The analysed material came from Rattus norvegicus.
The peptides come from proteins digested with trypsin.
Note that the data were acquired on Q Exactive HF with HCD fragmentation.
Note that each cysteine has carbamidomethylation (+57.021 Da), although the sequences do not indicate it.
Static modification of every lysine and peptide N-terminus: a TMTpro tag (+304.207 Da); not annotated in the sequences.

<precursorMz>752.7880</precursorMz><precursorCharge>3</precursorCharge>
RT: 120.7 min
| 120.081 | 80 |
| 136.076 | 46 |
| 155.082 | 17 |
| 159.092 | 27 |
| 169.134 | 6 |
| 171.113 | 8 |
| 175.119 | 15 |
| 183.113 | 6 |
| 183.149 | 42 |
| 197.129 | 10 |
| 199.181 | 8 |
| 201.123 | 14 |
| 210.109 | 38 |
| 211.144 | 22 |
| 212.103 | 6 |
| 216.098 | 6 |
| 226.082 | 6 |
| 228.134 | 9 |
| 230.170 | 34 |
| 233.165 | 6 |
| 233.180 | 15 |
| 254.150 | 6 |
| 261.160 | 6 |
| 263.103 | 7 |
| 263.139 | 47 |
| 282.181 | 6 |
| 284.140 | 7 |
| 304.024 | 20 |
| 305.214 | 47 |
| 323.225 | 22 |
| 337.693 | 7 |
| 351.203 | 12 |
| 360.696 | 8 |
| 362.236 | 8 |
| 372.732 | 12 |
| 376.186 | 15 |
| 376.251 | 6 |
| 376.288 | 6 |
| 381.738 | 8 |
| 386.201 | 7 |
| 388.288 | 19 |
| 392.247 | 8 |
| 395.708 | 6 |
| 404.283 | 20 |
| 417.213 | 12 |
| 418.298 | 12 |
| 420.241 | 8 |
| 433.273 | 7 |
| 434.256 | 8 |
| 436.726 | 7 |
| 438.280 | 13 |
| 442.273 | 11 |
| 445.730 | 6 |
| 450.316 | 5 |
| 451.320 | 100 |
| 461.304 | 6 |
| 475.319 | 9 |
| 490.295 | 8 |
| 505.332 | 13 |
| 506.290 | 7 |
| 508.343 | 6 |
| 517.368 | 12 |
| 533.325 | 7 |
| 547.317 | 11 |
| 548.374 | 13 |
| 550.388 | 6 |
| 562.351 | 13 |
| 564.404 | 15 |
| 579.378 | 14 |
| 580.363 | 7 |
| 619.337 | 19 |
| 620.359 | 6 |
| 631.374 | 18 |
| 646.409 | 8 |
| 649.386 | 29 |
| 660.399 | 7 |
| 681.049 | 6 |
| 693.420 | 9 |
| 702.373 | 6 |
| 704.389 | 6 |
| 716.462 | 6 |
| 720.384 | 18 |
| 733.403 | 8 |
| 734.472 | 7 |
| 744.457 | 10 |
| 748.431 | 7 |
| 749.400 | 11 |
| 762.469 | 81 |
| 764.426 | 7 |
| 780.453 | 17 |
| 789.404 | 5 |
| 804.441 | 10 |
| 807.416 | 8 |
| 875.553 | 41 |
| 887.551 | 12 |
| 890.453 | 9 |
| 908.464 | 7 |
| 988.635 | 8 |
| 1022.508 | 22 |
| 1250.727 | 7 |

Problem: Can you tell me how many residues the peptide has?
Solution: It contains 15 residues.

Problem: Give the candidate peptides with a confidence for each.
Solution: SLGSLILFDILSNQK
P(correct): 99%
Alternatives: -

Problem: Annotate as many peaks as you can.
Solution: immonium F = 120.081, cleaved tag = 305.214, internal LFD = 376.186, b1 = 392.247, y1 = 451.320, b2 = 505.332, b3 = 562.351, y2 = 579.378, b4-H2O = 631.374, b4 = 649.386, y3 = 693.420, a5 = 734.472, b5-H2O = 744.457, b5 = 762.469, y4 = 780.453, b6 = 875.553, b7 = 988.635, b9 = 1250.727

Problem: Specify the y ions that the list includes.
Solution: y1, y2, y3 and y4.

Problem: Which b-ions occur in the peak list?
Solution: b1, b2, b3, b4, b5, b6, b7 and b9.

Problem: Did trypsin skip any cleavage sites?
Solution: No, none.

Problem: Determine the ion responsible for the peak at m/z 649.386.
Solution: m/z 649.386 represents b4, namely the first 4 residues (SLGS), charge 1+.